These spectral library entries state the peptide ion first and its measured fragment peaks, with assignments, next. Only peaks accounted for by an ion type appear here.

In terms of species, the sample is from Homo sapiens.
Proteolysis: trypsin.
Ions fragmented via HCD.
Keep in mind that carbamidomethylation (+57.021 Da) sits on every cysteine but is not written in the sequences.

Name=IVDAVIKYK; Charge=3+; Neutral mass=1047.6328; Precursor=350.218
[129.102 91] [y1-H2O]
[130.087 7] [y1-NH3]
[147.112 11] [y1]
[159.077 52] [int(DA-CO)]
[185.165 65] [a2]
[187.071 17] [int(DA)]
[187.108 29] [int(VD-CO)]
[215.102 75] [int(VD)]
[242.186 18] [int(IK)]
[286.140 77] [int(VDA)]
[292.167 15] [y2-H2O]
[310.175 61] [y2]
[420.257 8] [y3-H2O]
[438.272 46] [y3]
[551.355 100] [y4]
[650.425 52] [y5]
[721.463 40] [y6]
[836.487 29] [y7]
Probability correct: 99%